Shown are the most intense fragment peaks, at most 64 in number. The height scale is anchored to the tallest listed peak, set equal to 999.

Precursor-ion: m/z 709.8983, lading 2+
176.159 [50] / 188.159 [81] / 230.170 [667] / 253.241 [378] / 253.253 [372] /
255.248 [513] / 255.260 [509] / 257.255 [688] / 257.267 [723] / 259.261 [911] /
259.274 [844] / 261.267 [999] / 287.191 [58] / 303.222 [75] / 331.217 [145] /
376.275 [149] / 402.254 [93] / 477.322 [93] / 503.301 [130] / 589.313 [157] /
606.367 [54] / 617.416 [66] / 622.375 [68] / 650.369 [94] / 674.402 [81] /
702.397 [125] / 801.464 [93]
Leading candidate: (+229.16)-TATFYETK(+229.16), 90%
Modifications: a TMT 6/10/11-plex tag on the N-terminus and a TMT 6/10/11-plex tag on K8; Formula: C60[13C]8H105N11[15N]2O19; Explained intensity: 19%; Bonds covered: 7 of 7; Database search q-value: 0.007; Protein: Kynurenine/alpha-aminoadipate aminotransferase, mitochondrial (MGAL_10B065152, A0A8B6CGY1); Position in protein: 332-339; Protein's organism: Mytilus galloprovincialis; Residues the ladder does not order: none
Fragment matches:
176.159 [50] "?" / 188.159 [81] "?" / 230.170 [667] "tag ion" / 253.241 [378] "?" / 253.253 [372] "?" /
255.248 [513] "?" / 255.260 [509] "?" / 257.255 [688] "?" / 257.267 [723] "?" / 259.261 [911] "?" /
259.274 [844] "?" / 261.267 [999] "?" / 287.191 [58] "?" / 303.222 [75] "a_1" / 331.217 [145] "b_1" /
376.275 [149] "y_1" / 402.254 [93] "b_2" / 477.322 [93] "y_2" / 503.301 [130] "b_3" / 589.313 [157] "?" /
606.367 [54] "y_3" / 617.416 [66] "?" / 622.375 [68] "a_4" / 650.369 [94] "b_4" / 674.402 [81] "?" /
702.397 [125] "?" / 801.464 [93] "?"

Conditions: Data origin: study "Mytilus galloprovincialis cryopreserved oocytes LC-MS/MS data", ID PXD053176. The biological source of the sample is Mytilus galloprovincialis. The sample: material: oocytes; multiplexed conditions: seawater control, DMSO 1.5 M, ethylene glycol 1.5 M, each cryoprotectant with flash freezing or monitored slow freezing; fraction: 5. Proteolytic enzyme: trypsin. Analysis was carried out on LTQ Orbitrap Elite.